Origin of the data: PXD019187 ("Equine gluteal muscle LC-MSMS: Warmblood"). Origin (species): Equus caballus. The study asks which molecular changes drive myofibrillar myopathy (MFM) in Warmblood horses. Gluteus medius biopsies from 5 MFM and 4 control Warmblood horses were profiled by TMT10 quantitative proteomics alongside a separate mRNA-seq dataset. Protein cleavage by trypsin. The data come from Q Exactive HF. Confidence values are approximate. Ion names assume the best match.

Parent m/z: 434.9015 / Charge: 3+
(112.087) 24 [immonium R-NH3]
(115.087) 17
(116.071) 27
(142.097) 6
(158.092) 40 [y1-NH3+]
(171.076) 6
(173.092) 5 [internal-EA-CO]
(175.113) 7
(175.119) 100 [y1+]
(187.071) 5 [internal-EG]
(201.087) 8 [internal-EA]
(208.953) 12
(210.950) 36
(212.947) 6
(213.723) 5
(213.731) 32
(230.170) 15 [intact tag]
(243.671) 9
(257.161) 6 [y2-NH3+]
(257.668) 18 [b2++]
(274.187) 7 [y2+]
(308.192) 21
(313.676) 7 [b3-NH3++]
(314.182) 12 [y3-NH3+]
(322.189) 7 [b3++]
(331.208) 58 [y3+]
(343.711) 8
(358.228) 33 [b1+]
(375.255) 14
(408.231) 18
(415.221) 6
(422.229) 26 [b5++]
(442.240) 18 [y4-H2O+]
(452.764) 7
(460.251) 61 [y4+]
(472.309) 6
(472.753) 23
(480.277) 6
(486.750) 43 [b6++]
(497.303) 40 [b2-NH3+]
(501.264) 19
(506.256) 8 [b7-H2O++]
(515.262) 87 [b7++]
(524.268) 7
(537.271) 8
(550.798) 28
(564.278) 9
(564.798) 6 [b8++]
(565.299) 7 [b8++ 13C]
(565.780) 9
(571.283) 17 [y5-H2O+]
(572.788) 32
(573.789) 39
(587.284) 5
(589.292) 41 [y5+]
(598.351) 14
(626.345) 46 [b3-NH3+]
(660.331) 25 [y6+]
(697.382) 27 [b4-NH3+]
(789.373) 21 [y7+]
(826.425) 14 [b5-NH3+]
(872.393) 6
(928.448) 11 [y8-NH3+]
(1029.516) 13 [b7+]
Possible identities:
1) (+229.16)-QREAEEGVR	secure
Modifications: a TMT 6/10/11-plex tag on the N-terminus
Elemental formula: C50[13C]4H92N17[15N]O19
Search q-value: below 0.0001
From protein: Plectin (PLEC, A0A9L0RSR0)
Location: 2789-2797